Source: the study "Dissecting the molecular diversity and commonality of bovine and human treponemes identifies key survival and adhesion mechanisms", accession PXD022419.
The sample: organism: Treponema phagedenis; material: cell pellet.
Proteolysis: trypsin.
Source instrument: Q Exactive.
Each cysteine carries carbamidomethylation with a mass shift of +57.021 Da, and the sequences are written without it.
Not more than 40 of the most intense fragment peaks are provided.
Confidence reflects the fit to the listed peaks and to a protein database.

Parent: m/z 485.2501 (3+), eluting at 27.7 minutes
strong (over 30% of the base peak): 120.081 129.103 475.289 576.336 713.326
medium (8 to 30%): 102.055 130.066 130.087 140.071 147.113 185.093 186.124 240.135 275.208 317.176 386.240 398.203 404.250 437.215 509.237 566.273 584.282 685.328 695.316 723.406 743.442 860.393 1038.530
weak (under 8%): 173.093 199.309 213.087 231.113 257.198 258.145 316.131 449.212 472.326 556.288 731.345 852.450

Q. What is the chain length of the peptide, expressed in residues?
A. It contains 12 residues.

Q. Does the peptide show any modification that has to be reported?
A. No, none.

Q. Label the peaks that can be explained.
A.
ion	m/z
y1-H2O	129.103
Imm-F	120.081
y5	576.336
b6-H2O	713.326
y4	475.289
b5-H2O	584.282
y2	275.208
y6	723.406
int GK	186.124
int EK-H2O	240.135
a1	102.055
y8	1038.530
y1	147.113
y3-H2O	386.240
y3	404.250
b7-H2O	860.393
b4-H2O	398.203
y1-NH3	130.087
y7	852.450
int TA	173.093
y2-H2O	257.198
int WE	316.131
int EK	258.145
b2-H2O	213.087
b6	731.345

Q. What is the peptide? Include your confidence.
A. ETGKWEFTAEKK
ID confidence: confident, 99%

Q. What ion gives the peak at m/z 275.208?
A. At m/z 275.208 the ion is y2, which denotes the last 2 residues (KK), charge 1+.

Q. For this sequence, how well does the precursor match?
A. The mass error is +2.5 ppm, as the calculated m/z is 485.2489.

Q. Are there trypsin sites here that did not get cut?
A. missed=2; after K4 and K11.